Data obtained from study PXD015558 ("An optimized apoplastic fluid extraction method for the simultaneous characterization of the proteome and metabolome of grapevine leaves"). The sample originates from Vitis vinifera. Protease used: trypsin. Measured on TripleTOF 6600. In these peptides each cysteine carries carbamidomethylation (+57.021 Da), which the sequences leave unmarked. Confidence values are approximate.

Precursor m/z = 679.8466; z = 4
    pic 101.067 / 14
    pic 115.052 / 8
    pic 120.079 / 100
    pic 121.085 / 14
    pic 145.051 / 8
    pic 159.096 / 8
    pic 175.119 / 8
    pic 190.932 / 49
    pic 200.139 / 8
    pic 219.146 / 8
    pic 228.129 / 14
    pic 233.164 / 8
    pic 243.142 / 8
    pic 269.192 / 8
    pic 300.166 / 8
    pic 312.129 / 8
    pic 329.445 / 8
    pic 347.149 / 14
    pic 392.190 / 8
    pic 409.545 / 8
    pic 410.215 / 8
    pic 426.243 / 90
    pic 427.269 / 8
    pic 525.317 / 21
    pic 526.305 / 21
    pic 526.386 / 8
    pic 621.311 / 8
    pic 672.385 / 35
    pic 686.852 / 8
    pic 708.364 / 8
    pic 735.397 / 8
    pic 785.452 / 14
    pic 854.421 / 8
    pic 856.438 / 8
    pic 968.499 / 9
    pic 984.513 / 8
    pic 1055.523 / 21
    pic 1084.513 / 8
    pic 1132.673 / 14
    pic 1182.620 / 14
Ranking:
  AFQAAIDHLSQFASDGGSQLFVPPGR (0.90)
Modifications: none; Molecular formula: C122H182N34O37; Theoretical neutral mass: 2715.3405 Da; Matched intensity: 44%; Bonds covered: 5 of 25; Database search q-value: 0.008; Source protein: Polygalacturonase (VitviT2T_001699, A0ABY9BGC7); Protein positions: 71-96; Taxon: Vitis vinifera; Residues whose order the peaks leave open: A1-H8, L9-L20, P23-G25
Explained peaks:
    pic 101.067 / 14 <?>
    pic 115.052 / 8 <int. GG>
    pic 120.079 / 100 <immonium F>
    pic 121.085 / 14 <immonium F isotope>
    pic 145.051 / 8 <?>
    pic 159.096 / 8 <?>
    pic 175.119 / 8 <y1>
    pic 190.932 / 49 <?>
    pic 200.139 / 8 <?>
    pic 219.146 / 8 <?>
    pic 228.129 / 14 <?>
    pic 233.164 / 8 <?>
    pic 243.142 / 8 <?>
    pic 269.192 / 8 <?>
    pic 300.166 / 8 <?>
    pic 312.129 / 8 <?>
    pic 329.445 / 8 <?>
    pic 347.149 / 14 <?>
    pic 392.190 / 8 <?>
    pic 409.545 / 8 <?>
    pic 410.215 / 8 <?>
    pic 426.243 / 90 <y4>
    pic 427.269 / 8 <?>
    pic 525.317 / 21 <y5>
    pic 526.305 / 21 <?>
    pic 526.386 / 8 <?>
    pic 621.311 / 8 <?>
    pic 672.385 / 35 <y6>
    pic 686.852 / 8 <?>
    pic 708.364 / 8 <?>
    pic 735.397 / 8 <?>
    pic 785.452 / 14 <?>
    pic 854.421 / 8 <b8>
    pic 856.438 / 8 <?>
    pic 968.499 / 9 <?>
    pic 984.513 / 8 <?>
    pic 1055.523 / 21 <?>
    pic 1084.513 / 8 <?>
    pic 1132.673 / 14 <?>
    pic 1182.620 / 14 <?>